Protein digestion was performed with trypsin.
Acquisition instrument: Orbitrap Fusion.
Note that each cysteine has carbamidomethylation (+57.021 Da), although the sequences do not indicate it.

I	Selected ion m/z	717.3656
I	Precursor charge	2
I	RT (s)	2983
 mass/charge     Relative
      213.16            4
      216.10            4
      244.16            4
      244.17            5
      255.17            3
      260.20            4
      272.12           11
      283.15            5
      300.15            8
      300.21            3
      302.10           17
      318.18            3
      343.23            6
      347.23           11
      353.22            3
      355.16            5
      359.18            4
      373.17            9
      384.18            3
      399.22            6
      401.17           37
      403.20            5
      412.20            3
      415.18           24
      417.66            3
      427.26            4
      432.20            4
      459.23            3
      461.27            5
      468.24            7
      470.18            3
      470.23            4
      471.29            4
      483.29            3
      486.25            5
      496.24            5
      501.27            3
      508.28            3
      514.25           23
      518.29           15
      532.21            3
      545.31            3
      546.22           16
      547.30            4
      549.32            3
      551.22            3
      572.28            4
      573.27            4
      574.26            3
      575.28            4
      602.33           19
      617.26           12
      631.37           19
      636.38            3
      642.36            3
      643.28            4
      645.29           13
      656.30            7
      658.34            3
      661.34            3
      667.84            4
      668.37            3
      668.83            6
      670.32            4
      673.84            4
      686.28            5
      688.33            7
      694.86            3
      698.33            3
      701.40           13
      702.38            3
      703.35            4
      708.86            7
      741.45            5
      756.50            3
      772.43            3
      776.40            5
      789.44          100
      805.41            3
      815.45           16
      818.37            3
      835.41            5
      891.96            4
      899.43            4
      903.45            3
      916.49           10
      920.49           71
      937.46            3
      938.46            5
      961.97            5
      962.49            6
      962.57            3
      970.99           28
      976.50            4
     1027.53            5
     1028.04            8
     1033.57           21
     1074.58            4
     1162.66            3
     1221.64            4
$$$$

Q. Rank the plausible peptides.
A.
  VDGELMASLGNSIK (confidence 0.99)

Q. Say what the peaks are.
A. 260.20 is y2 | 347.23 is y3 | 461.27 is y4 | 518.29 is y5 | 631.37 is y6 | 789.44 is y8 | 920.49 is y9 | 1033.57 is y10 | 667.84 is y13 2+ | 272.12 is b3 | 401.17 is b4 | 514.25 is b5 | 645.29 is b6 | 501.27 is y5-NH3 | 903.45 is y9-NH3 | 508.28 is y10-H2O 2+ | 496.24 is b5-H2O | 698.33 is b7-H2O | 373.17 is a4 | 486.25 is a5 | 708.86 is precursor-NH3 2+ | 300.15 is internal GEL | 302.10 is internal DGE | 403.20 is internal LMAS | 415.18 is internal DGEL

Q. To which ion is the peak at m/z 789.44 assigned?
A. The signal at m/z 789.44 corresponds to y8, namely the last 8 residues (ASLGNSIK), charge 1+.

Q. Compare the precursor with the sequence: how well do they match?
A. Calculated m/z 717.3689 implies an error of -4.6 ppm.